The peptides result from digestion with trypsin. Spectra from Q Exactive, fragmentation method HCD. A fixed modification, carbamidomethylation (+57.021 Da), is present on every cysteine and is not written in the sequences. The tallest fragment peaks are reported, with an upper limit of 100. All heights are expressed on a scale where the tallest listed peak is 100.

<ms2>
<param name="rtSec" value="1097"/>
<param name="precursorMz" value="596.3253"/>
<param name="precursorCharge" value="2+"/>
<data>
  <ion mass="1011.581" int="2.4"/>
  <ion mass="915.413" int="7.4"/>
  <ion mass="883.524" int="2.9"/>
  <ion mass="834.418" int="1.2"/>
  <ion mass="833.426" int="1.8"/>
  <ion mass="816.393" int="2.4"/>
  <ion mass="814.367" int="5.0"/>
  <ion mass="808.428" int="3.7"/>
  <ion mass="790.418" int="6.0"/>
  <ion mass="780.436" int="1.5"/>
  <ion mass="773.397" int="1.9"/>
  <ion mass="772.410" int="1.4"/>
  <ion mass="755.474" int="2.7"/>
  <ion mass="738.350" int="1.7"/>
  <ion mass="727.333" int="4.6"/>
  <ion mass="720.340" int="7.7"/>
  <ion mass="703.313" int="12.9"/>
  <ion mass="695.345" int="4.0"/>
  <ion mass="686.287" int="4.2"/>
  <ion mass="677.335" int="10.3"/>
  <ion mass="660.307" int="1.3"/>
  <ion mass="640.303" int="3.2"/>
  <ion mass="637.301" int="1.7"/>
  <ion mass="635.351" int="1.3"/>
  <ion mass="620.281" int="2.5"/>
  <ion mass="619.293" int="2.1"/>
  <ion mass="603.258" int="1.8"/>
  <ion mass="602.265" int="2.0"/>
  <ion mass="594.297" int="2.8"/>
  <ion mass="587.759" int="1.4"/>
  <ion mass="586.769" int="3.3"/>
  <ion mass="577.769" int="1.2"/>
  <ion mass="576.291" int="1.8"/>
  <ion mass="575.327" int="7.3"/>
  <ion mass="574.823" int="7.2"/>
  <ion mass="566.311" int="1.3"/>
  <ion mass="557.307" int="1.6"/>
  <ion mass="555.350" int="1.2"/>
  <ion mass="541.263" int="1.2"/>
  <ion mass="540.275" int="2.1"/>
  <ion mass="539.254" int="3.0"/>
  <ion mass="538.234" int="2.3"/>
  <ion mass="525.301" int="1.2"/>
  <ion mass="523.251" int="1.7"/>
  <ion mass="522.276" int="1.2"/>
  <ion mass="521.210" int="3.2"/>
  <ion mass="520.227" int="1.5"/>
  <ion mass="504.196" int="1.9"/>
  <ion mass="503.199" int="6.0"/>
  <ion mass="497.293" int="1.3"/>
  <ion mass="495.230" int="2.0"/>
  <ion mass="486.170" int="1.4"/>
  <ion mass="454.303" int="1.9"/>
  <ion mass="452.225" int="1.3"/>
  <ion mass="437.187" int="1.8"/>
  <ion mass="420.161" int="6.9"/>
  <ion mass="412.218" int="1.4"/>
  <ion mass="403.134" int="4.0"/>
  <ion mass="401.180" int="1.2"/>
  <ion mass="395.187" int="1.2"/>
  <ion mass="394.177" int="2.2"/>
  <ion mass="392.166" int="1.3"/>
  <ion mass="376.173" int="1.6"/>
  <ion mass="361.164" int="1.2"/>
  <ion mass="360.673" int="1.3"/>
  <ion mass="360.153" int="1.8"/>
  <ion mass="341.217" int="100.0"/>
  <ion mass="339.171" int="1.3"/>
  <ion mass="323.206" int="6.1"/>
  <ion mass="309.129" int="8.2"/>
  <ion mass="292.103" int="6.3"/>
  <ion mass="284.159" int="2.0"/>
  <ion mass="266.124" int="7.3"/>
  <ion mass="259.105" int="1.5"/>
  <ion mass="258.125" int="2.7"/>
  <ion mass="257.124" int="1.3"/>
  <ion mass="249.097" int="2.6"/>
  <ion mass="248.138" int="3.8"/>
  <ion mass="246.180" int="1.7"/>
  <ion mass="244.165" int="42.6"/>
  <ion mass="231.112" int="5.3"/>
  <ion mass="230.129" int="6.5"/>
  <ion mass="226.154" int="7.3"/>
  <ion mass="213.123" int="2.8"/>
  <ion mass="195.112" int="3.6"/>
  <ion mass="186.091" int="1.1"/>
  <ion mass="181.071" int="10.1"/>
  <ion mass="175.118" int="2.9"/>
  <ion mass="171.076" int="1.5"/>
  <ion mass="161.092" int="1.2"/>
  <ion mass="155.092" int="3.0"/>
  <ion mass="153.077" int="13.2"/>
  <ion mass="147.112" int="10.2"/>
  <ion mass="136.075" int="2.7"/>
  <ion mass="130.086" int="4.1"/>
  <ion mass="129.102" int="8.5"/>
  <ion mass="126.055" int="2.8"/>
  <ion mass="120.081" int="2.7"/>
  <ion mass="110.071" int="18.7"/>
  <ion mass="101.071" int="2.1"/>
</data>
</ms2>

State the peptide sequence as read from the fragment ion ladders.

Charge 2+ and m/z 596.3253 put the neutral mass of the precursor at 1190.636 Da.

y series read C-terminus first; origin at water plus a proton (19.018):
y1 147.112: +128.094 = K
y2 244.165: +97.053 = P
y3 341.217: +97.052 = P
y4 454.303: +113.086 = L/I
y5 555.350: +101.047 = T
y? 883.524: +328.174 = a gap of unknown composition
y? 1011.581: +128.057 = Q
How far from the last y ion to MH+? 180.06 = H with the terminal +43.01

b-ion ladder, read starting at the N-terminus, from a single proton (1.007):
b1 181.071: +180.064 = H with the terminal +43.01
b2 309.129: +128.058 = Q
b3 437.187: +128.058 = Q
b4 538.234: +101.047 = T
b5 637.301: +99.067 = V
b6 738.350: +101.049 = T

The spectrum matches [+43.0058]-HQQTVTIPPK, whose calculated mass is 1190.641 Da. The masses do not tell L from I, so that choice is not read from the ladders.

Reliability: fairly high, 90%
Fragment matches:
- y3, 341.217
- y2, 244.165
- imm(H), 110.071
- a1, 153.077
- y1, 147.112
- b1, 181.071
- y1-H2O, 129.102
- b2, 309.129
- b6-H2O, 720.340
- y2-H2O, 226.154
- b3-NH3, 420.161
- b2-NH3, 292.103
- y3-H2O, 323.206
- y1-NH3, 130.086
- internal-PP, 195.112
- b4-NH3, 521.210
- y8, 883.524
- b5-NH3, 620.281
- y9, 1011.581
- b4, 538.234
- b5-H2O, 619.293
- imm(Q), 101.071
- y4, 454.303
- b3, 437.187
- b7-H2O, 833.426
- b5, 637.301
- b6, 738.350
- b4-H2O, 520.227
- y9-H2O++, 497.293
- internal-QQ, 257.124
- b6-H2O++, 360.673
- b6-NH3++, 361.164
- y5, 555.350